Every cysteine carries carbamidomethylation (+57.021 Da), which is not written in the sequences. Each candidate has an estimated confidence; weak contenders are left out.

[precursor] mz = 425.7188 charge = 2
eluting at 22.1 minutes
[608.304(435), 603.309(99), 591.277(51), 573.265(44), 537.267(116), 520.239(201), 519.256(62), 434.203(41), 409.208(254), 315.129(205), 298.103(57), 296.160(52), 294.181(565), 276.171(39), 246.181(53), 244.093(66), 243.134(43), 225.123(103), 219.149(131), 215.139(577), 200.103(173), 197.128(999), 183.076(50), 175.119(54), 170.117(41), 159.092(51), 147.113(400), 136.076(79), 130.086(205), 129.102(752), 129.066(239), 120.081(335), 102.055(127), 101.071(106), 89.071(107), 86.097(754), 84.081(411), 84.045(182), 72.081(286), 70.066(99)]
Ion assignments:
y1 147.113
y2 294.181
y3 409.208
y4 537.267
y5 608.304
b2 243.134
y1-H2O 129.102
y1-NH3 130.086
y2-H2O 276.171
y4-H2O 519.256
y4-NH3 520.239
y5-NH3 591.277
b2-H2O 225.123
b3-H2O 296.160
a1 102.055
a2 215.139
internal AQ 200.103
internal QD 244.093
internal AQD 315.129
Imm-E-H2O 84.045
Imm-K-NH3 84.081
Imm-L/I 86.097
Imm-Q 101.071
Imm-F 120.081
Likeliest peptide: EIAQDFK [90%]
Formula: C38H59N9O13 | Matched intensity: 72% | Bond coverage: 5 of 6 | Precursor neutral mass: 849.423 Da

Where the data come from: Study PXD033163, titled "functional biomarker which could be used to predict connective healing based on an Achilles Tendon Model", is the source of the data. Sample species: Homo sapiens. Sample details: material: Achilles tendon biopsy; clinical group: acute Achilles tendon rupture; method: C18 nanoLC, Q Exactive HF, data-dependent HCD. The proteins underwent trypsin digestion. Dissociation method: HCD.